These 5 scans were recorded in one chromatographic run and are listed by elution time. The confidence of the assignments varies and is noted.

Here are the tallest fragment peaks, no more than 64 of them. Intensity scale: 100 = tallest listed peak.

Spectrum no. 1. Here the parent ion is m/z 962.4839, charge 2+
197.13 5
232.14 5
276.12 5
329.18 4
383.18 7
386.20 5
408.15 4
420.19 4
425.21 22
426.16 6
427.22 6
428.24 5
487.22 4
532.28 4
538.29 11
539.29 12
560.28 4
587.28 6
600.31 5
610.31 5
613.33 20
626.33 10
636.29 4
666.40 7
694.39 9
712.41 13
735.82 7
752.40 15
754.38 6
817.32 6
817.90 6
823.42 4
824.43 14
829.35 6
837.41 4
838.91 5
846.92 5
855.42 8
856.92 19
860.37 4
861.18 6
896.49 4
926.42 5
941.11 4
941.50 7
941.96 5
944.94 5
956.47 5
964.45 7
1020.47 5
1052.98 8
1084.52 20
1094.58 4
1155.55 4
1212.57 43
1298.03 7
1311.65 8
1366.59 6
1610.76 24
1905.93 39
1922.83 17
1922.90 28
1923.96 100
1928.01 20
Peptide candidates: {"TIVGAGNVGATC[Carbamidomethyl]ADVISYR": "99%"}
Monoisotopic mass: 1922.9520 Da | Share of listed intensity explained: 45% | Organism: Flavobacterium johnsoniae | Order not shown by the fragments: T1-I2, G4-N7, D14-I16, S17-R19
What each peak is:
precursor 1923.96
y11 1212.57
y16 1610.76
y3 425.21
y9 1084.52
b7 613.33
y6 752.40
b8 712.41
b8-H2O 694.39
y12 1311.65
y17²⁺ 855.42
b11 941.50
b2-H2O 197.13
y17-NH3²⁺ 846.92
y7 823.42
y10 1155.55

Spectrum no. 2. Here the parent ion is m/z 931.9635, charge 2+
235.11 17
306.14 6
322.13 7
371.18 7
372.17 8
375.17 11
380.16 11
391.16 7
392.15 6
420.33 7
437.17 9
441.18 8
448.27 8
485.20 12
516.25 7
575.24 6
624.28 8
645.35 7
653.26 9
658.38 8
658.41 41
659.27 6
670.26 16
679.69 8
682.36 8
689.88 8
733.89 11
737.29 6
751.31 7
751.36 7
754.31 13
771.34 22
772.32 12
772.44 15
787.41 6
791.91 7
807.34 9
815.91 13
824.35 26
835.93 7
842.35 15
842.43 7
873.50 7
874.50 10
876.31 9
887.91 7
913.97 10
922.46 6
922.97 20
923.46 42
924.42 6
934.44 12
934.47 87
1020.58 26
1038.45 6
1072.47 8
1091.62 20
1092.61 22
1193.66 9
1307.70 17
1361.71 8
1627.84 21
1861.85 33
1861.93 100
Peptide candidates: {"FSYSANTAFTN[Deamidated]PISTLK": "55%", "FSYSAN[Deamidated]TAFTNPISTLK": "15%"}
These differ only in where the modification sits.
What each peak is, taking the likeliest candidate:
precursor-NH3²⁺ 923.46
y6 658.41
b8-H2O 824.35
y10 1092.61
b7 771.34
precursor-H2O²⁺ 922.97
b2 235.11
y12 1307.70
b8 842.35
b7-NH3 754.31
b4 485.20
b3-H2O 380.16
y8 874.50
y11 1193.66
b6-NH3 653.26
b10-H2O 1072.47
y4 448.27
y13-NH3 1361.71
y13²⁺ 689.88
y12-H2O²⁺ 645.35

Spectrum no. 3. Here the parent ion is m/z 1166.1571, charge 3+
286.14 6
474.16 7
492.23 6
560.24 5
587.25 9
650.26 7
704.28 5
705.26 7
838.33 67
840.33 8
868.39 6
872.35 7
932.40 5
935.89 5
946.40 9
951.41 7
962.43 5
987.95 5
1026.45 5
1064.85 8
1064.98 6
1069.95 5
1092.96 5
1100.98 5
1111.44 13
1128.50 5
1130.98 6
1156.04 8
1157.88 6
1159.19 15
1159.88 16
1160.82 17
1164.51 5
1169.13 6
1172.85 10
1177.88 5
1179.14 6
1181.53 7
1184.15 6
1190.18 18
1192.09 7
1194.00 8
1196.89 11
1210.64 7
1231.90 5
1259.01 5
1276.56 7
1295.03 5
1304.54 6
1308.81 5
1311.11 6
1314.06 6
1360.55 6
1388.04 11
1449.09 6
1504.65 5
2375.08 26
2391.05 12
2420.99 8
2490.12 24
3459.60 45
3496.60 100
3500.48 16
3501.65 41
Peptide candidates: {"GDIGNFTADANGNGSITFTTDEWC[Carbamidomethyl]IGC[Carbamidomethyl]EDETK with an M+1 precursor": "85%"}
Monoisotopic mass: 3494.4515 Da | Share of listed intensity explained: 20% | Organism: Flavobacterium johnsoniae | Order not shown by the fragments: G1-I3, G4-A8, D9-A10, N11-G14, S15-I16, T17-F18, T19-W23, G26-E28, D29-K32
What each peak is:
y7 838.33
y9 1111.44
b6-NH3 587.25
y8 951.41
y14²⁺ 872.35
y11-NH3²⁺ 705.26
y4 492.23
b3 286.14
b14 1304.54
y24²⁺ 1360.55
b10 962.43
b16 1504.65
y22-NH3²⁺ 1259.01

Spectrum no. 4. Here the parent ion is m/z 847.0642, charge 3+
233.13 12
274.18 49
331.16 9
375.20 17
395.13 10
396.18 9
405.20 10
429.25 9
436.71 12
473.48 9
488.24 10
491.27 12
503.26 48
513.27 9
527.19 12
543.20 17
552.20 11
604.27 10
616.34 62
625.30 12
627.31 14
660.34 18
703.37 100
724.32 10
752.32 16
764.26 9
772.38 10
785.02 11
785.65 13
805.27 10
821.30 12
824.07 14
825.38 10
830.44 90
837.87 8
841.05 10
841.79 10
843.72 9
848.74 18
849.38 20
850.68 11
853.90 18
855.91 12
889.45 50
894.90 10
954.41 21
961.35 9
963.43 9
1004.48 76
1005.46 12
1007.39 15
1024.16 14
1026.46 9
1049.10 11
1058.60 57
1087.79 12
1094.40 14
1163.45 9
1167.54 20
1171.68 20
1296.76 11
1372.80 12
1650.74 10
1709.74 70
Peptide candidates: {"LGFGLN[Deamidated]GGIPTDNDYDWSLGGDVR": "85%"}
Monoisotopic mass: 2538.1663 Da | Share of listed intensity explained: 52% | Organism: Flavobacterium johnsoniae | Order not shown by the fragments: L1-G4, N6-G7, G8-I9, P10-D14, G20-D22, V23-R24
What each peak is:
y7 703.37
b9 830.44
y9 1004.48
y15 1709.74
y6 616.34
y8 889.45
y2 274.18
y5 503.26
y10 1167.54
b7 660.34
b4 375.20
int. PTDND 543.20
y8-NH3²⁺ 436.71
precursor-H2O³⁺ 841.05
b16 1650.74
y19²⁺ 1026.46

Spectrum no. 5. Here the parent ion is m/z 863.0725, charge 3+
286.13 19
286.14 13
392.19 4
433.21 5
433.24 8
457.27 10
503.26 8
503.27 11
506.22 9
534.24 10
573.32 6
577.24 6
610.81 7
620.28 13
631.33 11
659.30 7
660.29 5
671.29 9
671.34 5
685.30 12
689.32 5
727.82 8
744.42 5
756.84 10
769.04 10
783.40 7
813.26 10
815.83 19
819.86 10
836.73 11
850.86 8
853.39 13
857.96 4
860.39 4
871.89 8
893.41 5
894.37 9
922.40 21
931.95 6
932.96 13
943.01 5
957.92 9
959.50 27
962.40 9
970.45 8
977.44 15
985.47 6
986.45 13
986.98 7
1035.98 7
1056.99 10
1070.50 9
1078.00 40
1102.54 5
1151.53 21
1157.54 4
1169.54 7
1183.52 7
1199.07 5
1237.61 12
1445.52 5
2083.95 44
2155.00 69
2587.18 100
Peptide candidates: {"DGIFANSPWIDENFNTIQAWAR and a sodium ion in place of a proton (+21.982 Da), position not fixed by the fragments": "40%"}
What each peak is:
precursor 2587.18
y18 2155.00
y17 2083.95
y18²⁺ 1078.00
y8 959.50
y19²⁺ 1151.53
b3 286.14
y4 503.27
y5 631.33
b9-H2O 970.45
y10²⁺ 610.81
y16²⁺ 985.47
y6 744.42
y14²⁺ 893.41
b4 433.21
y20-H2O²⁺ 1199.07

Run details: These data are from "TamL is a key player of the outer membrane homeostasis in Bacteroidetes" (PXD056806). Sample origin: Flavobacterium johnsoniae. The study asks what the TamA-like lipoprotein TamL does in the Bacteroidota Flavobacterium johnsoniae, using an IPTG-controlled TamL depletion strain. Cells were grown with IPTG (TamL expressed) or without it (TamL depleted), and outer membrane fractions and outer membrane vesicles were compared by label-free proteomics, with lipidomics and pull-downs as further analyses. Outer membrane or OMV proteins digested by FASP with trypsin; nanoLC (C18 Aurora 25 cm, 60 min gradient) on timsTOF Pro with DDA-PASEF. Experimental condition: medium: CYE medium. Digestion was done with trypsin. Acquisition was done on timsTOF Pro.